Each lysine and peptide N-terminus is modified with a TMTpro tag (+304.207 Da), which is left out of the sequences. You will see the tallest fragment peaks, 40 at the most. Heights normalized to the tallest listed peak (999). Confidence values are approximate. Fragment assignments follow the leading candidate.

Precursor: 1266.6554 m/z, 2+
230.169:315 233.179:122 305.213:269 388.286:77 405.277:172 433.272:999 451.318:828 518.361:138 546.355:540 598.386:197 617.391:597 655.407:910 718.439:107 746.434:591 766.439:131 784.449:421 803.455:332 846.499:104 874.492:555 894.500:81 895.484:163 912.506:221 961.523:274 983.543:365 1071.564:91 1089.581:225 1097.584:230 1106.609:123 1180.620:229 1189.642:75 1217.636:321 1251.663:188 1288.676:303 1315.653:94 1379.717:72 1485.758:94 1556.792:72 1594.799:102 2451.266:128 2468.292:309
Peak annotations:
305.213 → cleaved tag
405.277 → a1
433.272 → b1
451.318 → y1
518.361 → a2
546.355 → b2
598.386 → y2
617.391 → b3
655.407 → y3
718.439 → a4
746.434 → b4
766.439 → y4-H2O
784.449 → y4
803.455 → b5
846.499 → a6
874.492 → b6
894.500 → y5-H2O
895.484 → y5-NH3
912.506 → y5
961.523 → b7
983.543 → y6
1071.564 → b8-H2O
1089.581 → b8
1097.584 → y7
1180.620 → y8-CH4SO
1189.642 → a9
1217.636 → b9
1251.663 → y9-CH4SO
1288.676 → b10
1315.653 → y9
1379.717 → y10-CH4SO
1485.758 → b12-CH4SO
1556.792 → b13-CH4SO
1594.799 → y12-CH4SO
Potential peptides:
- QLAEGASQQAM(ox)NAQEGFK (confidence 0.99)
PTMs: oxidation on M11
Molecular formula: C95[13C]14H176N26[15N]4O36S
Monoisotopic mass: 2531.2935 Da
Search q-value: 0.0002
Protein's organism: Mus musculus
Residues the ladder does not order: none

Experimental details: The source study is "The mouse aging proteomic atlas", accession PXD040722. The sample was prepared from Mus musculus. Recorded for this sample: strain: C57BL/6J; genotype: wild type; mixed in run: ages 6, 15, 24 and 30 months. The peptides come from proteins digested with trypsin. Acquired on Orbitrap Fusion Lumos.